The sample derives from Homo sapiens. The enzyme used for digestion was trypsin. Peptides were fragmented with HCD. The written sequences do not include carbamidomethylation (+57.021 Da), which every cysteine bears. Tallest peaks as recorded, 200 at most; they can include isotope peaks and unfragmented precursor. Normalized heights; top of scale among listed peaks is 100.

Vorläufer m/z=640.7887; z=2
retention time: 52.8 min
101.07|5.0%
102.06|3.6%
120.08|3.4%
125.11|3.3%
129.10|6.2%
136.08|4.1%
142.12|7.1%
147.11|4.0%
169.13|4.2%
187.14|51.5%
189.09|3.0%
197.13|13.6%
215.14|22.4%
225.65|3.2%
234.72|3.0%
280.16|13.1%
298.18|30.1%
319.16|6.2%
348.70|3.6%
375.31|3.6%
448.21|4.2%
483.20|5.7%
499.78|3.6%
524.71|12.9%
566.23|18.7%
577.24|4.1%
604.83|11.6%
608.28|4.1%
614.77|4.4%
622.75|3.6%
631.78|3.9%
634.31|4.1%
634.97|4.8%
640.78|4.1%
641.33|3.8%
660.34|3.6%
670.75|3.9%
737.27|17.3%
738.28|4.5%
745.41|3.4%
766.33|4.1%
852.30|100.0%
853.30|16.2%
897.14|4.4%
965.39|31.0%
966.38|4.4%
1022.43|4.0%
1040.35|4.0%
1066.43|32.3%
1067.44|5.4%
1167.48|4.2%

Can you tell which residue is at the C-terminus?
That is lysine (K).

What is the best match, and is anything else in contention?
LTTIN(+0.98)CEEGDK
Probability: 0.99
Alternative assignments: -

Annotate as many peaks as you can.
y1 at 147.11 | y3 at 319.16 | y4 at 448.21 | y5 at 577.24 | y6 at 737.27 | y7 at 852.30 | y8 at 965.39 | y8++ at 483.20 | y9 at 1066.43 | y10 at 1167.48 | b2 at 215.14 | y1-H2O at 129.10 | y9-H2O++ at 524.71 | b2-H2O at 197.13 | b3-H2O at 298.18 | a2 at 187.14 | p-H2O++ at 631.78 | p++ at 640.78 | imm(E) at 102.06 | y6 isotope at 738.28 | y7 isotope at 853.30 | y9 isotope at 1067.44

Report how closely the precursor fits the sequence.
Calculation gives m/z 640.7874, hence an error of +2.1 ppm.

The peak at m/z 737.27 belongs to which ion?
The signal at m/z 737.27 corresponds to y6, namely the last 6 residues (CEEGDK), charge 1+.